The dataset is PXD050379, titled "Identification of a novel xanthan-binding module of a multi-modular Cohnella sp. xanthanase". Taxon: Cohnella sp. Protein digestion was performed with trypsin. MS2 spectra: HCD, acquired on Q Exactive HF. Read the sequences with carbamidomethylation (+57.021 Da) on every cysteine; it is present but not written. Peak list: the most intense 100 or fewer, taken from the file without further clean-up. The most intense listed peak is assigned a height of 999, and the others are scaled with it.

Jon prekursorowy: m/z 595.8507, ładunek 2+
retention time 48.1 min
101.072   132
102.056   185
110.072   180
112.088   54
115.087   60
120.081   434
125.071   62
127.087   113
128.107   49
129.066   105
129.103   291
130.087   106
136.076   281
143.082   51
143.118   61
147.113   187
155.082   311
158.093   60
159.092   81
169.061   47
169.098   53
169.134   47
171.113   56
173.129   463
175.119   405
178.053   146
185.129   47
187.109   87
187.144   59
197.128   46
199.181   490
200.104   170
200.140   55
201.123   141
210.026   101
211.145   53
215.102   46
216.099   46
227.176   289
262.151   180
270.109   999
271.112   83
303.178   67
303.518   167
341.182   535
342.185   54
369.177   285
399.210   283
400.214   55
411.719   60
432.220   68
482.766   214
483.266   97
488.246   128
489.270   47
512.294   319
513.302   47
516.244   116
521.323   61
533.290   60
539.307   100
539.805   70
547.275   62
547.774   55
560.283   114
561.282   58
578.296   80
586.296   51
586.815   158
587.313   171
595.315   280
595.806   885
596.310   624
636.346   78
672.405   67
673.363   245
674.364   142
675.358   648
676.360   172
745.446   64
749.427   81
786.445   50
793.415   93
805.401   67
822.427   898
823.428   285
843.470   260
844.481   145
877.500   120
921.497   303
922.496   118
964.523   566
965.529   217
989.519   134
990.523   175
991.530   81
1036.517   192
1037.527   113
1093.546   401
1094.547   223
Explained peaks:
* 175.119 = y1
* 521.323 = y4
* 636.346 = y5
* 749.427 = y6
* 877.500 = y8
* 964.523 = y9
* 482.766 = y9^2
* 539.307 = y10^2
* 227.176 = b2
* 158.093 = y1-NH3
* 199.181 = a2
* 112.088 = Imm-R-NH3
* 120.081 = Imm-F
* 483.266 = y9^2 iso1
* 539.805 = y10^2 iso1
* 965.529 = y9 iso1
Call: LLSGALDAFKR
Confidence: firm
Modified residues: none; Chemical formula: C54H91N15O15; Monoisotopic mass: 1189.6819 Da; Precursor error: +4.1 ppm; Intensity explained: 18%; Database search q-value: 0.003; From protein: 6,7-dimethyl-8-ribityllumazine synthase (ribE, A0ABT6THV8); Position in protein: 31-41; Neutral mass: 1189.687 Da; Order not fixed by the main ion series: G4-A5, A8-K10